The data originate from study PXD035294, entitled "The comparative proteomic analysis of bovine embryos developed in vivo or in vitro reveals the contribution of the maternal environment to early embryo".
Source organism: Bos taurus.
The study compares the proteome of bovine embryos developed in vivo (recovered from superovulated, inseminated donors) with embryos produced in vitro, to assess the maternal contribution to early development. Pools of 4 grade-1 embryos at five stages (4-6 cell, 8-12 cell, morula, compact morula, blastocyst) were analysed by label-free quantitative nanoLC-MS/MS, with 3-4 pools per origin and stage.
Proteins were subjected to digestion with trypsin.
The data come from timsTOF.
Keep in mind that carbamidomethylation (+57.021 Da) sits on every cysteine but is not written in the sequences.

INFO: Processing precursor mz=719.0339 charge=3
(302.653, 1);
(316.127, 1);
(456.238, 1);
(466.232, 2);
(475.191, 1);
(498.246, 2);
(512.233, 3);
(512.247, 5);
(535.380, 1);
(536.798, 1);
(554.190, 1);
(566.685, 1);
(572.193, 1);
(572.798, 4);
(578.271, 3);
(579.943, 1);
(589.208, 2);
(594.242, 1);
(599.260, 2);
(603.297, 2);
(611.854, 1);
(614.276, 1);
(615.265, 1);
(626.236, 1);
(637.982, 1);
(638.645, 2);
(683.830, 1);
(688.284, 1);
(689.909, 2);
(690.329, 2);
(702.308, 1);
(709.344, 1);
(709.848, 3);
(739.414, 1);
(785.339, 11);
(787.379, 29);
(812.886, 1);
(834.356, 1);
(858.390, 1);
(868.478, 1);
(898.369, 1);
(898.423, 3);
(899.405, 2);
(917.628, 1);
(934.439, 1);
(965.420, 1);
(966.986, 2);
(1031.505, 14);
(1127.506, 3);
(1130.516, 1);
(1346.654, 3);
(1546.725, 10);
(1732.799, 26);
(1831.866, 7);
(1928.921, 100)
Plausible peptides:
* LIPVWEASDLPFPSHYQR: 99%
Modified residues: none; Theoretical neutral mass: 2154.0898 Da; Precursor mass error: -4.6 ppm; Intensity explained: 74%; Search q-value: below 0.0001; Protein match: Zona pellucida sperm-binding protein 4 (ZP4, Q9BH11); Location: 399-416; Taxon: Bos taurus
Assignments: 466.23 (y3), 603.30 (y4), 690.33 (y5), 787.38 (y6), 934.44 (y7), 1031.51 (y8), 572.80 (y9^2+), 1346.65 (y11), 709.34 (y12^2+), 1546.73 (y13), 1732.80 (y14), 1831.87 (y15), 1928.92 (y16), 858.39 (y14-NH3^2+), 316.13 (internal-WE), 512.25 (internal-PVWE)